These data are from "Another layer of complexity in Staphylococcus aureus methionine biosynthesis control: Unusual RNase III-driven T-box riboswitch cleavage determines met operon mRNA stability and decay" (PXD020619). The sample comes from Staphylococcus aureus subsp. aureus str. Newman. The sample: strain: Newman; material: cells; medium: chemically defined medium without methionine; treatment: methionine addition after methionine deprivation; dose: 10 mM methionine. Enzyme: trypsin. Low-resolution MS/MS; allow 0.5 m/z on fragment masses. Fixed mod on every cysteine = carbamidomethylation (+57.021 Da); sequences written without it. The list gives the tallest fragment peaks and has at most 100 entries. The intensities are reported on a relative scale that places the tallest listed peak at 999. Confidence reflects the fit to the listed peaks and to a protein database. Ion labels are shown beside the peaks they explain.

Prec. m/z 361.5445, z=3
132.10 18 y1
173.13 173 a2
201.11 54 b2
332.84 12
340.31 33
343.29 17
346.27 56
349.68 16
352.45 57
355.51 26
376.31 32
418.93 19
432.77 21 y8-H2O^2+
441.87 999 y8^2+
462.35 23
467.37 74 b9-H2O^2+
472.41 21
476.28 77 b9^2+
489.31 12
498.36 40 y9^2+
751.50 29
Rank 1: SITAHKEAIL
How sure: highly likely
PTMs: none | Formula: C48H83N13O15 | Error: -1.4 ppm | Backbone bonds with an ion: 3 of 9 | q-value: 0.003 | From protein: 5-methyltetrahydrofolate-homocysteine methyltransferase (metH, A0A0H3KAS5) | Precursor neutral mass: 1081.612 Da | Residues the ladder does not order: T3-I9